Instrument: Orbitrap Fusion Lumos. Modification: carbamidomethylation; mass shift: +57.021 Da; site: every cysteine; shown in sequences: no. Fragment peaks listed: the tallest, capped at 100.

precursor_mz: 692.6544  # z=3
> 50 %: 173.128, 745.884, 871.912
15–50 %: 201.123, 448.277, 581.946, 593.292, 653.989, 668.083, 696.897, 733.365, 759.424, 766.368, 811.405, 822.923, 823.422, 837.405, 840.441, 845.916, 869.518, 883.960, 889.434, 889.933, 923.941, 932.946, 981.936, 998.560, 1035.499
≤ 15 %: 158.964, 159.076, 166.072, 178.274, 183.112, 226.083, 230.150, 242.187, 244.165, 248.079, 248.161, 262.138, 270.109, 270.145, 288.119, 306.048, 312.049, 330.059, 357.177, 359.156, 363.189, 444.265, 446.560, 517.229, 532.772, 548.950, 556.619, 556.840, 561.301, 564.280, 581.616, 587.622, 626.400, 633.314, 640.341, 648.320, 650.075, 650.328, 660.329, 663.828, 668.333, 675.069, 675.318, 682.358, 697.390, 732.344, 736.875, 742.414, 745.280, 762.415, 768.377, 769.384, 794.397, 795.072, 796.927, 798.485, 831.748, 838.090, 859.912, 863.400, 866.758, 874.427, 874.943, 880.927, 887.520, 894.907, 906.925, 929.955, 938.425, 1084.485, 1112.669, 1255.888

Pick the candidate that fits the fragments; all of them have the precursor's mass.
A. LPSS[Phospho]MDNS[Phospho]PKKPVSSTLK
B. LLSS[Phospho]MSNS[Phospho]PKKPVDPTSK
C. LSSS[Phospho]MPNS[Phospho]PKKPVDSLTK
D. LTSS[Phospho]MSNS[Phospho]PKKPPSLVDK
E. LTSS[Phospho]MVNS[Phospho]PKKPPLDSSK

Answer: C
Match counts for b and y ions: 2 for A, 1 for B, 14 for C, 2 for D and 1 for E.

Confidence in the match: 0.90
Next best: LSS[Phospho]SMPNS[Phospho]PKKPVDSLTK (prob. 0.05)
Annotated peaks for the first candidate: y2 at 248.161, y4 at 448.277, y7 at 759.424, y8 at 887.520, y8^2+ at 444.265, y10 at 1112.669, y10^2+ at 556.840, y11^2+ at 640.341, y13^2+ at 745.884, y14^2+ at 811.405, y15^2+ at 894.907, y16^2+ at 938.425, y17^2+ at 981.936, b2 at 201.123, y2-H2O at 230.150, y13-H3PO4^2+ at 696.897, y13-H2O^2+ at 736.875, y14-H3PO4^2+ at 762.415, y15-H3PO4^2+ at 845.916, y16-H3PO4^2+ at 889.434, y17-H3PO4^2+ at 932.946, b2-H2O at 183.112, b3-H2O at 270.145, b4-H3PO4 at 357.177, a2 at 173.128, PNS[Phospho]PKK internal at 732.344, y13-H3PO4^2+ 13C at 697.390, y16-H3PO4^2+ 13C at 889.933